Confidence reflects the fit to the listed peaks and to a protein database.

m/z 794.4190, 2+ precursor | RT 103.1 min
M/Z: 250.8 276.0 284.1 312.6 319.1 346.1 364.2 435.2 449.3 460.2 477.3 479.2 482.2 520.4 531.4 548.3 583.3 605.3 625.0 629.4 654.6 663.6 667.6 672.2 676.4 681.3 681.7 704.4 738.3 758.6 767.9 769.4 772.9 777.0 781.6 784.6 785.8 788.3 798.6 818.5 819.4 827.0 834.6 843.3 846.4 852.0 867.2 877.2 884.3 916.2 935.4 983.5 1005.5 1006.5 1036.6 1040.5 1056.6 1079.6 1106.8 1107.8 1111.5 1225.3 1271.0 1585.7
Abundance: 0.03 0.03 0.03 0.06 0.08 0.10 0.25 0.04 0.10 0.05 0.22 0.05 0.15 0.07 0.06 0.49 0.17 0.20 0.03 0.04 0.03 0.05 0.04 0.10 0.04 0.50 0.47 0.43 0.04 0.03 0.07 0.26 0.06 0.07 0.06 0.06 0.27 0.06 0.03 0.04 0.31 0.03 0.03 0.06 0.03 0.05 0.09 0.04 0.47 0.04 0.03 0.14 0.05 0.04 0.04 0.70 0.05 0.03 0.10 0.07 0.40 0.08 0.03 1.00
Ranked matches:
1) ILHLAGVDWTYGSR (0.99)
PTMs: none
Chemical formula: C73H110N20O20
Calculated monoisotopic mass: 1586.8205 Da
Precursor mass error: +1.8 ppm
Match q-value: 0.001
Organism: Desulfobacula toluolica
Annotation:
| m/z | ion |
|---|---|
| 319.1 | y3 +GSR |
| 482.2 | y4 +Y |
| 583.3 | y5 +T |
| 769.4 | y6 +W |
| 884.3 | y7 +D |
| 983.5 | y8 +V |
| 1040.5 | y9 +G |
| 1111.5 | y10 +A |
| 681.3 | y12^2 +HL |
| 364.2 | b3 +ILH |
| 477.3 | b4 +L |
| 548.3 | b5 +A |
| 605.3 | b6 +G |
| 704.4 | b7 +V |
| 819.4 | b8 +D |
| 1005.5 | b9 +W |
| 1106.8 | b10 +T |
| 672.2 | y12-H2O^2 |
| 346.1 | b3-H2O |
| 460.2 | b4-NH3 |
| 449.3 | a4 |
| 520.4 | a5 |
| 676.4 | a7 |
| 1107.8 | b10 M+1 |

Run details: The sample material stems from Desulfobacula toluolica Tol2. Sample details: strain: Tol2; material: cells. Enzyme: trypsin. The peptides were measured on Bruker Daltonics amaZon series. Fragments were measured at unit resolution, so match them within 0.5 m/z.